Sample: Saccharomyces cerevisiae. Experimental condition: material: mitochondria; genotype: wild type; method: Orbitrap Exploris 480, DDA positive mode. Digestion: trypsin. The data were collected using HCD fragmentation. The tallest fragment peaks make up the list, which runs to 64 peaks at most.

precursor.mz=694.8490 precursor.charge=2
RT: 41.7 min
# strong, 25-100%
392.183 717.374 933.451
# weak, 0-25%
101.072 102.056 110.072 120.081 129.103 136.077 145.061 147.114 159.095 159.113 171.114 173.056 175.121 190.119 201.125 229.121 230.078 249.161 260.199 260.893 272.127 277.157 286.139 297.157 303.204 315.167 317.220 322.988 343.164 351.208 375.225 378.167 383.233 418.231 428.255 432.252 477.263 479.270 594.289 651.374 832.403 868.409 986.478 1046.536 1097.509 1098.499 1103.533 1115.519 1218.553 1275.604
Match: LGN(deam)GITDPSMNIR
Estimated probability: 99%
Modified residues: deamidation on N3; Chemical formula: C57H97N17O21S; Monoisotopic mass: 1387.6766 Da; Precursor error: +5.0 ppm; Backbone bonds with an ion: 8 of 12; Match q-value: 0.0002; Taxon: Saccharomyces cerevisiae; Order not shown by the fragments: P8-I12
Assigned peaks: 175.121 -> y1 +R | 717.374 -> y6 | 832.403 -> y7 +D | 933.451 -> y8 +T | 1046.536 -> y9 +I | 1275.604 -> y12 +GN(deam)G | 171.114 -> b2 +LG | 286.139 -> b3 +N(deam) | 343.164 -> b4 +G | 315.167 -> a4 | 230.078 -> internal GN(deam)G